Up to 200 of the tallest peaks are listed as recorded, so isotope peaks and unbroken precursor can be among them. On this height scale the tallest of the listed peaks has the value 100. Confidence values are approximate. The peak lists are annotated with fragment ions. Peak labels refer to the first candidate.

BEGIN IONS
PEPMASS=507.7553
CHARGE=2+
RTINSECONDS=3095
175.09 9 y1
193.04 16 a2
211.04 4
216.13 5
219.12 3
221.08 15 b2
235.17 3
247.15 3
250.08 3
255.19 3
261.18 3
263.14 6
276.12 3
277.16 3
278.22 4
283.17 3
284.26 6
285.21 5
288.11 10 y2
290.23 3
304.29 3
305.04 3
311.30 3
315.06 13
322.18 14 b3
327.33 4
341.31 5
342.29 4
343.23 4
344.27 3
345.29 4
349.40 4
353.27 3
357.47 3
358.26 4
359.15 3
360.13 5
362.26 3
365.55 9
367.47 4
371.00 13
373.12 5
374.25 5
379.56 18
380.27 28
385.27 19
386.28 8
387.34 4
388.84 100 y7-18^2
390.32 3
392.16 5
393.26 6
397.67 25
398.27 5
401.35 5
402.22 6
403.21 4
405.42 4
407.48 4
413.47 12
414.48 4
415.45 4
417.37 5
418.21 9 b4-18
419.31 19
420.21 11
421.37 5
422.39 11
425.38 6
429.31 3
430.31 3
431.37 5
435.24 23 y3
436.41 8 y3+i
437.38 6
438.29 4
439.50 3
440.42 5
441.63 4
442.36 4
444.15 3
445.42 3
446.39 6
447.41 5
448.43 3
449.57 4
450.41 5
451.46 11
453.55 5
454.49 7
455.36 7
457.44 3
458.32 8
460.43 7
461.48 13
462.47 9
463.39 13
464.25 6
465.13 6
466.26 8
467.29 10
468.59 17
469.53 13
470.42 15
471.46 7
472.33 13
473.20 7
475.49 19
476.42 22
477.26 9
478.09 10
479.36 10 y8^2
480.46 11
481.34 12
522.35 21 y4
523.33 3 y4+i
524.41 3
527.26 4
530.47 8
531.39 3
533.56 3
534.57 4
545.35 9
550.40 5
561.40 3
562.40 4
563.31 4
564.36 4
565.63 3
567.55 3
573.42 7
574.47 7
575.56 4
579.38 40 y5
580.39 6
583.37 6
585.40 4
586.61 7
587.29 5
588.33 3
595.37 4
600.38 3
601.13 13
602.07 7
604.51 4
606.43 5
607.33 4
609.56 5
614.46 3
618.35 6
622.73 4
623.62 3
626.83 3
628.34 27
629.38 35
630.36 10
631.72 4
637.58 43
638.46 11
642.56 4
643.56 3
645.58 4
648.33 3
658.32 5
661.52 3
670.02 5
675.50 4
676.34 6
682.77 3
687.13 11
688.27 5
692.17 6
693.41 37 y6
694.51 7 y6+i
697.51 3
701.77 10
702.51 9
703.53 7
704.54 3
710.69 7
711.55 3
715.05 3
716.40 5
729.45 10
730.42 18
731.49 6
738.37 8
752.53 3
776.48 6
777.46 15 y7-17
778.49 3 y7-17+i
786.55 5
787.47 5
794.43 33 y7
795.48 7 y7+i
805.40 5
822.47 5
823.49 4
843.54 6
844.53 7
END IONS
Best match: GYTNGSFLR
Est. probability: 99%
Also possible: none
PTMs: none; Molecular formula: C45H67N13O14; Monoisotopic mass: 1013.4930 Da; Precursor mass error: +3.0 ppm; Bond coverage: 8 of 8; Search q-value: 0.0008; Protein: Succinate dehydrogenase subunit 4, mitochondrial (SDH4, Q941A0); Organism: Arabidopsis thaliana; Observed mass: 1013.496 Da; Residues whose order the peaks leave open: none

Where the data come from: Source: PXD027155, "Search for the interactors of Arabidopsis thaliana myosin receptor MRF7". The sample was sourced from Arabidopsis thaliana. Experimental condition: strain: Col-0; material: whole seedlings; genotype: overexpression of GFP-MRF7; treatment: GFP-Trap pull-down; time: 2 weeks; medium: half-strength MS agar; extract: GFP-Trap co-immunoprecipitate, in-gel trypsin digest. The proteins were cleaved with trypsin. For these measurements the instrument was LTQ Orbitrap Velos and fragmentation was done by CID. Expect fragment mass errors of up to 0.5 m/z.